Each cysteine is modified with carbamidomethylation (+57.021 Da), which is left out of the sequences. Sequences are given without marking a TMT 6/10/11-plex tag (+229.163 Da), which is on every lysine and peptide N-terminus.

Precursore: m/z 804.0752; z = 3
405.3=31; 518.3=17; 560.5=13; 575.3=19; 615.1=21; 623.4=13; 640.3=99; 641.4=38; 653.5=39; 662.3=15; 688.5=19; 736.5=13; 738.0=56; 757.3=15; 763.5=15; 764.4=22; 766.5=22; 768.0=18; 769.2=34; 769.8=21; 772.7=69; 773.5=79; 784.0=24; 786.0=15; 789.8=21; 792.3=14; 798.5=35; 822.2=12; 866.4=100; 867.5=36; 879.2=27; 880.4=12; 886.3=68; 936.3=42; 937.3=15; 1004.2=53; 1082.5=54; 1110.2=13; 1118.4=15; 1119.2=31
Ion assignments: [(405.3, "y3"), (518.3, "y4 or y10++"), (575.3, "y5"), (640.3, "b4"), (641.4, "b4 isotope"), (662.3, "y6"), (688.5, "b11++"), (738.0, "b12++"), (757.3, "b13-H2O++"), (766.5, "b13++"), (772.7, "y15++"), (786.0, "b14-H2O++"), (822.2, "y7"), (866.4, "b6"), (867.5, "b6 isotope"), (879.2, "y8"), (880.4, "y8 isotope"), (886.3, "y17++"), (936.3, "y9"), (937.3, "y9 isotope"), (1118.4, "b20++")]
Match: EAPIPEPPSVEVGGCSGLTER
Assignment confidence: 0.90
Competing matches: none close
Calculated mass: 2409.2049 Da
Source protein: A-kinase anchor protein 9 (Akap9, Q70FJ1)
Protein positions: 2667-2687
Protein's organism: Mus musculus

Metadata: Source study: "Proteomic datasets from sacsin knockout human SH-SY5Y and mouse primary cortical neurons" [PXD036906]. The sample originates from Mus musculus. The sample was digested using trypsin. Fragmentation technique: CID. Low-resolution MS/MS; allow 0.5 m/z on fragment masses.